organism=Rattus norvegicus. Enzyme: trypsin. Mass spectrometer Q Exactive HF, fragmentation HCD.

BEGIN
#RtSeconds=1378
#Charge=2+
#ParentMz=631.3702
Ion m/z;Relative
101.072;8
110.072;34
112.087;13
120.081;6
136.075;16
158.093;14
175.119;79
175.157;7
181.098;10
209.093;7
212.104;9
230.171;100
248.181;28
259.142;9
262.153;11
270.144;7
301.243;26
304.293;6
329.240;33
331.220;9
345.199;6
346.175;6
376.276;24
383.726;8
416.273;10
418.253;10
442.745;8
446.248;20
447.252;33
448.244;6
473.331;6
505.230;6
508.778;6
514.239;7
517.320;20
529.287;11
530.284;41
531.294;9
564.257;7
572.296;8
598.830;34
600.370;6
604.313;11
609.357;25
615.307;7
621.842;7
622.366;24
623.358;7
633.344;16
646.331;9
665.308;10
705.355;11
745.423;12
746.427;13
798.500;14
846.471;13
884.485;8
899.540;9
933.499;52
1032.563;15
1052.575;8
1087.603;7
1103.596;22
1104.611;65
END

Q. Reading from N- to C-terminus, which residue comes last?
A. R, that is, arginine.

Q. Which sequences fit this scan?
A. (+229.16)-VSTLPATSTR
Conf.: 0.99
Other candidates: none close

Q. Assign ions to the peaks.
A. 175.119 -> y1, 745.423 -> y7, 846.471 -> y8, 933.499 -> y9, 329.240 -> b1, 416.273 -> b2, 517.320 -> b3, 798.500 -> b6, 899.540 -> b7, 158.093 -> y1-NH3, 259.142 -> y2-NH3, 346.175 -> y3-NH3, 615.307 -> y6-NH3, 301.243 -> a1, 622.366 -> p-H2O(2+), 270.144 -> PAT internal, 112.087 -> imm(R-NH3), 230.171 -> tag ion

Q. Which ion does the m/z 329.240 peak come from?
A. m/z: 329.240 | Ion: b1 | Description: the first residue (V), charge 1+

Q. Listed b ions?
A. b1, b2, b3, b6 and b7.

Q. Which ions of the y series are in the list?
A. y1, y7, y8 and y9.

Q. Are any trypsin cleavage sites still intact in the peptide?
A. No missed sites.